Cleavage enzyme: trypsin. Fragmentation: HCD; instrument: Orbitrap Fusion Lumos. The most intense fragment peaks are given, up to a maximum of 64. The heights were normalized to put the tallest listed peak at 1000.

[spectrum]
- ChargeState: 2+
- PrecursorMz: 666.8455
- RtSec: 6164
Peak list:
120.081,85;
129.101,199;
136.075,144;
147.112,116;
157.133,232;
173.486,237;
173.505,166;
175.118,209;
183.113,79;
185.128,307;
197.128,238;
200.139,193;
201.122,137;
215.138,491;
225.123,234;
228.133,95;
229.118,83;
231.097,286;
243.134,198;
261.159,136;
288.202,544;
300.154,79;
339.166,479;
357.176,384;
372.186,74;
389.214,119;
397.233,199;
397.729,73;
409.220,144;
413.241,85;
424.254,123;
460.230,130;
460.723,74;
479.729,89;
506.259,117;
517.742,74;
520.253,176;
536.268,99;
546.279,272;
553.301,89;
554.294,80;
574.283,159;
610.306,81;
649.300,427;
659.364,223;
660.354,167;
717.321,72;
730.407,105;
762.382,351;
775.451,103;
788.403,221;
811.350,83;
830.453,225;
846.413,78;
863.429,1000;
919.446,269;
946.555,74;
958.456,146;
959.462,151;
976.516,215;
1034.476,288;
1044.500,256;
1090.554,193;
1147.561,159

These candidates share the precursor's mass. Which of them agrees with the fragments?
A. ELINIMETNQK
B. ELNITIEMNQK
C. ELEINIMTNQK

Best fit: B
b and y ions with a match: 5 for A, 10 for B and 4 for C.

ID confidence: firm
Fragment assignments: [(863.429, "y7"), (215.138, "a2"), (339.166, "b3-H2O"), (649.300, "y5"), (357.176, "b3"), (762.382, "y6"), (225.123, "b2-H2O"), (976.516, "y8"), (129.101, "y1-H2O"), (243.134, "b2"), (1090.554, "y9"), (520.253, "y4"), (389.214, "y3"), (147.112, "y1"), (553.301, "b5-H2O"), (846.413, "y7-NH3"), (372.186, "y3-NH3")]
Likely interfering peptide: LALDMEIHAYR, charge 2, m/z 666.34; its peaks: y1 175.118, b2 185.128, y3 409.220, b4 413.241, y4 546.279, y5 659.364, y6 788.403, y7 919.446, y8 1034.476, y9 1147.561